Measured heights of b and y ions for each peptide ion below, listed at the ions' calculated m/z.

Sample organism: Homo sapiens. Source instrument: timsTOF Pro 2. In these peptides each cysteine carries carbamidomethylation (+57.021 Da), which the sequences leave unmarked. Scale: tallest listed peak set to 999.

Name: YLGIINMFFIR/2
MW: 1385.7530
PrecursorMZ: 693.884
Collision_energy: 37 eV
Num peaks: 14
277.15 226 b2
334.18 533 b3
435.27 156 y3
447.26 186 b4
560.34 346 b5
582.34 460 y4
674.39 303 b6
713.38 326 y5
827.42 646 y6
940.51 999 y7
952.50 276 b8
1053.59 190 y8
1110.61 390 y9
1223.70 93 y10

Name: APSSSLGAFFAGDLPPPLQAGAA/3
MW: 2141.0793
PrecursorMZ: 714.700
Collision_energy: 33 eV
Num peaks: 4
430.19 552 b5
627.35 999 y7
818.40 745 b9
1036.51 366 b11

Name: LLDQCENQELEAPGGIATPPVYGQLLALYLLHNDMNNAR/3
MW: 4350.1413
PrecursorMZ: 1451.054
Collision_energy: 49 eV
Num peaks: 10
470.26 687 b4
680.82 603 y11²⁺
737.37 680 y12²⁺
772.89 673 y13²⁺
834.35 506 y7
1206.63 999 y21²⁺
1243.56 381 b10
1360.64 153 y11
1443.64 479 b12
1454.76 409 y27²⁺

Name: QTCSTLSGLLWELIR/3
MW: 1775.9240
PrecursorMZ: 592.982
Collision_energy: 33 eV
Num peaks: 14
288.20 353 y2
401.29 884 y3
530.33 860 y4
578.22 699 b5
691.31 768 b6
716.41 999 y5
778.34 400 b7
829.49 784 y6
835.36 730 b8
942.58 415 y7
948.45 768 b9
999.60 430 y8
1061.53 315 b10
1086.63 438 y9